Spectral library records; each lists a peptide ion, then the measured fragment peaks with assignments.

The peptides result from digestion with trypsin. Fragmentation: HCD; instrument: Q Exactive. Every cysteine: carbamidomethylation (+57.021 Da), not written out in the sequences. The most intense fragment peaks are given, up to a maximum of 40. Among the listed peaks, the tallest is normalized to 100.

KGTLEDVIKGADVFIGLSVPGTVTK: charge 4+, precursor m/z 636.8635
[
* 175.119 -> 5
* 183.113 -> 7 (internal LS-H2O)
* 185.165 -> 5 (internal VI-CO)
* 201.123 -> 10 (internal LS)
* 213.160 -> 6 (internal VI)
* 233.164 -> 6
* 238.118 -> 6 (internal PGT-H2O)
* 240.134 -> 13 (internal GLS-H2O)
* 248.160 -> 7 (y2)
* 256.129 -> 9 (internal PGT)
* 258.145 -> 7 (internal GLS)
* 301.679 -> 17 (y6++)
* 309.192 -> 5
* 327.202 -> 8
* 337.187 -> 9
* 355.197 -> 9 (internal VPGT)
* 438.235 -> 7
* 456.244 -> 5 (internal PGTVT)
* 505.298 -> 5 (y5)
* 556.819 -> 5 (b11++)
* 584.340 -> 9 (y6-H2O)
* 591.331 -> 5
* 602.350 -> 100 (y6)
* 614.331 -> 8 (b12++)
* 618.323 -> 7
* 644.323 -> 5 (b6)
* 649.367 -> 6
* 663.867 -> 12 (b13++)
* 688.367 -> 6
* 701.419 -> 10 (y7)
* 715.393 -> 6 (a7)
* 723.404 -> 11
* 728.392 -> 5 (b14-H2O++)
* 737.401 -> 23 (b14++)
* 743.393 -> 10 (b7)
* 788.449 -> 22 (y8)
* 822.453 -> 6 (b16++)
* 856.477 -> 24 (b8)
* 914.004 -> 6 (b18-NH3++)
* 958.556 -> 12 (y10)
]
Confidence: 99%

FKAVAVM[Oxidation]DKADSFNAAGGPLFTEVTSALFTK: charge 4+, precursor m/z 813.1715
[
* 228.134 -> 9
* 231.097 -> 27 (internal TE)
* 231.113 -> 17 (internal FT-H2O)
* 248.160 -> 32 (y2)
* 249.123 -> 12 (internal FT)
* 276.170 -> 25 (b2)
* 327.203 -> 16
* 347.208 -> 13 (b3)
* 395.229 -> 46 (y3)
* 446.276 -> 17 (b4)
* 508.313 -> 25 (y4)
* 517.314 -> 12 (b5)
* 538.266 -> 11
* 579.350 -> 22 (y5)
* 616.382 -> 16 (b6)
* 624.360 -> 14
* 656.358 -> 37
* 666.382 -> 49 (y6)
* 713.856 -> 8 (b13++)
* 767.430 -> 100 (y7)
* 770.877 -> 19 (b14++)
* 806.394 -> 19 (b15++)
* 841.915 -> 15 (b16++)
* 842.417 -> 16 (b16++ iso1)
* 866.498 -> 68 (y8)
* 876.458 -> 10
* 890.427 -> 13 (b18-NH3++)
* 898.936 -> 77 (b18++)
* 990.007 -> 11
* 990.507 -> 15
* 995.543 -> 44 (y9)
* 998.545 -> 9
* 1004.004 -> 32 (b20++)
* 1078.042 -> 10 (y21-H2O++)
* 1096.589 -> 48 (y10)
* 1101.643 -> 15
* 1129.639 -> 29
* 1225.649 -> 11 (y11-H2O)
* 1243.657 -> 24 (y11)
* 1311.709 -> 13
]
Confidence: 99%